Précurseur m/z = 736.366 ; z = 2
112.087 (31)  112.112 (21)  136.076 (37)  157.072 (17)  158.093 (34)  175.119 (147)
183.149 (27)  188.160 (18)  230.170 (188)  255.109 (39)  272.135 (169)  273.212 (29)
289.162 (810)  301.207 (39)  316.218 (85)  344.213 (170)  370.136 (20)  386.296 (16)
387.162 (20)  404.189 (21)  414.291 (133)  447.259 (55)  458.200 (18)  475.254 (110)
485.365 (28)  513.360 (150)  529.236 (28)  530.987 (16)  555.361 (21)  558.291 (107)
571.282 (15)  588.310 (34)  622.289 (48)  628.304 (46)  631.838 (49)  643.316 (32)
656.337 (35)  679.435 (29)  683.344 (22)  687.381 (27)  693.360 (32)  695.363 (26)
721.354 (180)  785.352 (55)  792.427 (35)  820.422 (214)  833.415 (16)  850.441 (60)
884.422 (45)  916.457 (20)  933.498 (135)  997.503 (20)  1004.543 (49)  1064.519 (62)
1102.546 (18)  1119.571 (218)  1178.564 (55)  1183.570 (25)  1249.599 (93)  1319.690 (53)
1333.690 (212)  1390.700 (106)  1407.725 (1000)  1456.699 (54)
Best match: (+229.16)-NMM(+15.99)YVLADNR (confident, 98%)
PTMs: a TMT 6/10/11-plex tag on the N-terminus and oxidation on M3; Molecular formula: C59[13C]4H103N16[15N]O19S2; Monoisotopic mass: 1470.7162 Da; Matched intensity: 54%; Precursor neutral mass: 1470.717 Da; Order not shown by the fragments: none
Ion assignments: 289.162 -> y2; 1119.571 -> b8-CH4SO; 820.422 -> b5-CH4SO; 230.170 -> whole tag; 721.354 -> b4-CH4SO; 344.213 -> b1; 272.135 -> y2-NH3; 175.119 -> y1; 475.254 -> b2; 558.291 -> b3-CH4SO; 316.218 -> a1; 1064.519 -> y9-CH4SO; 850.441 -> y7; 785.352 -> b4; 447.259 -> a2; 1004.543 -> b7-CH4SO; 622.289 -> b3; 884.422 -> b5; 136.076 -> immonium Y; 588.310 -> y5; 158.093 -> y1-NH3; 112.087 -> immonium R-NH3; 687.381 -> y6; 1183.570 -> b8; 404.189 -> y3; 997.503 -> b6; 387.162 -> y3-NH3; 458.200 -> y4-NH3; 833.415 -> y7-NH3; 571.282 -> y5-NH3

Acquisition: This sample is of Staphylococcus aureus origin. The sample: tmt mix: ticagrelor doses and temperatures (2D thermal proteome profiling). Protein digestion was performed with trypsin. The instrument in this experiment was Q Exactive.